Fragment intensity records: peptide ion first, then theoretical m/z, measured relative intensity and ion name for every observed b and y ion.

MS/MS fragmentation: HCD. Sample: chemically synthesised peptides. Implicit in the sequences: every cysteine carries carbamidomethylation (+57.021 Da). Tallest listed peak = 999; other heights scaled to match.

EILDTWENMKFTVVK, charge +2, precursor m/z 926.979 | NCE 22
147.113	140	y(1)
243.134	105	b(2)
246.181	202	y(2)
446.297	127	y(4)
593.366	131	y(5)
691.860	663	y(11)^2
721.461	132	y(6)
749.374	196	y(12)^2
805.916	999	y(13)^2
853.927	125	b(14)^2
862.458	136	y(14)^2
966.544	199	y(8)
1095.587	120	y(9)
1281.666	162	y(10)
1382.714	188	y(11)
1607.777	159	b(13)

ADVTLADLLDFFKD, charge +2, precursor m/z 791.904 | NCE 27
187.071	94	b(2)
262.140	370	y(2)
286.140	263	b(3)
387.187	346	b(4)
409.208	130	y(3)
500.271	144	b(5)
556.277	190	y(4)
671.304	196	y(5)
784.388	248	y(6)
897.472	127	y(7)
1012.499	378	y(8)
1083.536	999	y(9)
1196.620	451	y(10)
1297.667	385	y(11)

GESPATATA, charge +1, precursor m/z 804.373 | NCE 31
191.103	266	y(2)
274.103	266	b(3)
531.277	999	y(6)
543.241	196	b(6)
614.278	578	b(7)
715.326	199	b(8)

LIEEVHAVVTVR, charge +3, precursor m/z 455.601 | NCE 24
175.119	20	y(1)
227.175	108	b(2)
356.218	6	b(3)
361.198	11	b(6)^2
375.235	26	y(3)
391.238	109	y(7)^2
440.772	66	y(8)^2
474.303	36	y(4)
505.293	63	y(9)^2
569.814	999	y(10)^2
573.372	60	y(5)
626.356	339	y(11)^2
644.409	92	y(6)
781.468	50	y(7)
880.536	5	y(8)

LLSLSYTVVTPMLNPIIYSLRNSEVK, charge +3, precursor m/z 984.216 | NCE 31
147.113	79	y(1)
227.175	426	b(2)
246.181	158	y(2)
314.207	460	b(3)
375.224	16	y(3)
427.292	48	b(4)
462.256	26	y(4)
514.324	80	b(5)
548.293	19	y(9)^2
576.299	37	y(5)
604.835	9	y(10)^2
677.387	40	b(6)
709.904	145	y(12)^2
732.400	95	y(6)
766.925	99	y(13)^2
778.435	36	b(7)
823.467	103	y(14)^2
845.484	51	y(7)
888.987	33	y(15)^2
932.516	132	y(8)
937.514	999	y(16)^2
976.571	17	b(9)
988.038	579	y(17)^2
1037.572	444	y(18)^2
1077.619	19	b(10)
1087.106	219	y(19)^2
1095.579	214	y(9)
1137.630	298	y(20)^2
1208.663	137	y(10)
1219.162	116	y(21)^2
1262.678	118	y(22)^2
1319.220	20	y(23)^2
1321.747	46	y(11)
1362.736	26	y(24)^2
1402.767	23	b(25)^2
1418.796	509	b(13)
1418.800	509	y(12)
1532.839	202	b(14)
1532.843	202	y(13)
1629.892	21	b(15)
1645.927	46	y(14)
1874.020	95	y(16)
1975.068	25	y(17)

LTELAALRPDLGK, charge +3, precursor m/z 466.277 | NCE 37
147.113	569	y(1)
204.134	601	y(2)
215.139	900	b(2)
317.218	392	y(3)
344.182	151	b(3)
435.264	99	y(8)^2
470.782	324	y(9)^2
527.324	183	y(10)^2
529.298	253	y(5)
685.399	172	y(6)
798.483	247	y(7)
869.520	577	y(8)
940.557	999	y(9)
1053.641	362	y(10)

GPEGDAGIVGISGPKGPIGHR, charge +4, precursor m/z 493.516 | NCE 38
155.081	200	b(2)
175.119	302	y(1)
284.124	193	b(3)
290.172	9	y(5)^2
312.178	37	y(2)
318.682	7	y(6)^2
341.146	47	b(4)
369.199	201	y(3)
382.730	59	y(7)^2
431.256	200	y(8)^2
456.173	197	b(5)
459.767	270	y(9)^2
482.283	46	y(4)
482.284	46	y(15)^3
503.283	814	y(10)^2
527.210	54	b(6)
559.825	155	y(11)^2
563.313	8	y(18)^3
579.336	397	y(5)
584.231	260	b(7)
588.336	999	y(12)^2
636.358	850	y(6)
637.870	387	y(13)^2
697.315	143	b(8)
722.923	16	y(15)^2
764.453	137	y(7)
844.466	16	y(18)^2
853.405	20	b(10)
861.505	167	y(8)
918.527	119	y(9)
1005.559	201	y(10)
1118.643	11	y(11)
1175.664	24	y(12)

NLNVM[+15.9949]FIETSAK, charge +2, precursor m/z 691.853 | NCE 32
147.113	117	y(1)
218.150	106	y(2)
228.134	999	b(2)
305.182	175	y(3)
342.177	360	b(3)
406.230	348	y(4)
441.246	126	b(4)
471.734	89	y(8)^2
521.268	85	y(9)^2
535.272	445	y(5)
578.289	32	y(10)^2
648.356	408	y(6)
735.349	28	b(6)
795.425	704	y(7)
942.460	674	y(8)
1041.529	351	y(9)
1155.571	587	y(10)

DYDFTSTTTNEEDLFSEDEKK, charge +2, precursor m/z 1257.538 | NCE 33
147.113	46	y(1)
275.208	147	y(2)
279.098	373	b(2)
394.124	999	b(3)
404.250	121	y(3)
519.277	175	y(4)
541.193	126	b(4)
642.241	171	b(5)
648.320	100	y(5)
729.273	27	b(6)
735.352	481	y(6)
882.420	293	y(7)
995.504	246	y(8)
1110.531	181	y(9)
1239.574	134	y(10)
1368.617	82	y(11)
1482.659	174	y(12)
1583.707	179	y(13)
1684.755	153	y(14)
1785.802	71	y(15)

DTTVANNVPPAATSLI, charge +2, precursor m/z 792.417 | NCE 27
132.102	16	y(1)
217.082	11	b(2)
245.186	100	y(2)
318.130	28	b(3)
332.218	15	y(3)
417.198	75	b(4)
433.266	17	y(4)
488.235	71	b(5)
602.278	18	b(6)
672.393	29	y(7)
716.321	80	b(7)
769.445	999	y(8)
815.389	443	b(8)
868.514	19	y(9)
912.442	19	b(9)
1080.532	38	b(11)
1151.569	34	b(12)

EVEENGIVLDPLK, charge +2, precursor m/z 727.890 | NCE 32
147.113	148	y(1)
229.118	247	b(2)
260.197	69	y(2)
357.250	999	y(3)
358.161	92	b(3)
472.277	304	y(4)
487.203	29	b(4)
585.361	300	y(5)
601.246	10	b(5)
658.268	30	b(6)
684.429	618	y(6)
771.352	15	b(7)
797.513	115	y(7)
854.535	328	y(8)
870.420	28	b(8)
968.578	281	y(9)
1097.620	180	y(10)
1226.663	224	y(11)

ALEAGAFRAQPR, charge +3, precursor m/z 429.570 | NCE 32
175.119	33	y(1)
185.128	110	b(2)
272.172	46	y(2)
314.171	11	b(3)
387.722	36	y(6)^2
400.230	17	y(3)
423.241	14	y(7)^2
451.751	171	y(8)^2
471.267	59	y(4)
487.270	451	y(9)^2
551.791	999	y(10)^2
556.796	7	b(11)^2
608.333	94	y(11)^2

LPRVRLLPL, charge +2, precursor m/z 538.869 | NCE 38
132.102	23	y(1)
211.144	92	b(2)
229.155	863	y(2)
311.711	270	b(5)^2
342.239	21	y(3)
367.245	38	b(3)
368.253	100	b(6)^2
424.795	125	b(7)^2
433.800	113	y(7)^2
466.314	19	b(4)
473.321	40	b(8)^2
482.327	999	y(8)^2
611.424	32	y(5)
622.415	16	b(5)
710.492	101	y(6)
735.499	13	b(6)
848.583	12	b(7)
866.593	15	y(7)
963.646	25	y(8)